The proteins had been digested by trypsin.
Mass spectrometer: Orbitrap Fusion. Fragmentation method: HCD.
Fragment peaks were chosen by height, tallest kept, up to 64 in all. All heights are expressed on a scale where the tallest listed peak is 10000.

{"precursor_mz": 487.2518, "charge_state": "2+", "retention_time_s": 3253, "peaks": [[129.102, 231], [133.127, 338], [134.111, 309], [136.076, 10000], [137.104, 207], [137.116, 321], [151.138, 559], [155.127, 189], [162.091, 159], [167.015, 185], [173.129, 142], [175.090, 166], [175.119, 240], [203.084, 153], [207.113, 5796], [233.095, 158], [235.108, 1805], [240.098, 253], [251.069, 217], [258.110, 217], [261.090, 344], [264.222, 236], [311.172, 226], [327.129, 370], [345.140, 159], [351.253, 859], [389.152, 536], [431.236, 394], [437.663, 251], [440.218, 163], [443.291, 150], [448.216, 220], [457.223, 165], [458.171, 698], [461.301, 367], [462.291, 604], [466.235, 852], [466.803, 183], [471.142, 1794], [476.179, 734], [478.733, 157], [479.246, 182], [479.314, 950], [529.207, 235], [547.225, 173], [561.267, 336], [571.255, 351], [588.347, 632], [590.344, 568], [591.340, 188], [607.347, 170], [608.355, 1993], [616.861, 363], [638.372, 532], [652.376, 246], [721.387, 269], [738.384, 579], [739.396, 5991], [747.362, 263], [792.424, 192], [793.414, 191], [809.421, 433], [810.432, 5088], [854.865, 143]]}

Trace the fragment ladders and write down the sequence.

The 2+ precursor at m/z 487.2518 corresponds to a neutral mass of 972.489 Da.

y-ion series, C-terminus onward, starting at 19.018 (water plus a proton):
y1 151.138: +132.120 = K(+4.03)
y2 264.222: +113.084 = L/I
y3 351.253: +87.031 = S
y4 479.314: +128.061 = Q
y5 608.355: +129.041 = E
y6 739.396: +131.041 = M
y7 810.432: +71.036 = A
Spacing between the final y ion and MH+: 163.06 = Y

The matched peptide reads YAMEQSIK(+4.03) and has a calculated mass of 972.489 Da. The steps do not tell L from I, so the letters chosen there are not shown by the ladders.

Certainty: almost certain, 99%
Ion assignments: y1 (151.138); y2 (264.222); y3 (351.253); y4 (479.314); y5 (608.355); y6 (739.396); y7 (810.432); b2 (235.108); y1-H2O (133.127); y1-NH3 (134.111); y4-H2O (461.301); y5-H2O (590.344); y6-H2O (721.387); y7-H2O (792.424); y7-NH3 (793.414); a2 (207.113); p-NH3++ (478.733); AM-CO internal (175.090); AM internal (203.084); ME-CO internal (233.095); EQ-H2O internal (240.098); EQ internal (258.110); ME internal (261.090); EQS-H2O internal (327.129); EQS internal (345.140); MEQ internal (389.152); MEQS internal (476.179); Y immonium (136.076)